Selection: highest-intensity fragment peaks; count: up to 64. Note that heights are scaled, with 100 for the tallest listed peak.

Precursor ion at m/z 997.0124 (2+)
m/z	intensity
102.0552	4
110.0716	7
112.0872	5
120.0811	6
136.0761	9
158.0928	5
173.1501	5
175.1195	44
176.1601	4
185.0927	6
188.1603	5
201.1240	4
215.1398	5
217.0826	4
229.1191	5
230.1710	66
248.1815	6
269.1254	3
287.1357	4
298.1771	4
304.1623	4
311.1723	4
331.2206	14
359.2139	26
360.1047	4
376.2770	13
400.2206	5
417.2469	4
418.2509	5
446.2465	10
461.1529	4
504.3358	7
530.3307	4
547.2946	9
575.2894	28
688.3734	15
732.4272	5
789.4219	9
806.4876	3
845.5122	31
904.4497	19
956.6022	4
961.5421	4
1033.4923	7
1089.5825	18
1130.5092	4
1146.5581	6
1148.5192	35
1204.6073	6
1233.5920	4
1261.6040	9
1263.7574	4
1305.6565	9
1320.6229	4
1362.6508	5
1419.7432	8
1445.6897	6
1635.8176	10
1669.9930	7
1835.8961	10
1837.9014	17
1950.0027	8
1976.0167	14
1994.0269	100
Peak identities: [(230.1710, "whole tag"), (175.1195, "y1"), (1148.5192, "b8"), (845.5122, "y7"), (575.2894, "b3"), (359.2139, "b1"), (904.4497, "b6"), (1089.5825, "y9"), (688.3734, "b4"), (331.2206, "a1"), (446.2465, "b2"), (1305.6565, "y11"), (547.2946, "a3"), (789.4219, "b5"), (1261.6040, "b9"), (1033.4923, "b7"), (1445.6897, "b11-18"), (1204.6073, "y10"), (158.0928, "y1-17"), (400.2206, "y3-17"), (418.2509, "a2"), (1362.6508, "b10"), (229.1191, "int(DI)"), (215.1398, "int(LT)"), (112.0872, "immonium R-17"), (732.4272, "y6"), (201.1240, "int(DI-28)"), (417.2469, "y3"), (304.1623, "y2"), (102.0552, "immonium E"), (1130.5092, "b8-18"), (530.3307, "y4"), (360.1047, "int(DED)"), (217.0826, "int(SE)"), (287.1357, "y2-17"), (461.1529, "int(TDED)")]
Candidates, best first:
1. (+229.16)-ESELTDEDITTILER (very high, 99%)
Chemical formula: C81[13C]4H142N19[15N]O34
Precursor error: +0.0 ppm
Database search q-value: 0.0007
Taxon: Homo sapiens
Order taken from the database: none

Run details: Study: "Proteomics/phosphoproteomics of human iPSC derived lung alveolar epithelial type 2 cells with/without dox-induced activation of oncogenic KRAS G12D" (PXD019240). Species of origin: Homo sapiens. The protein sample was treated with trypsin for digestion. The spectra were recorded on Q Exactive HF-X. The software merged each recognised isotope cluster into one peak at charge 1.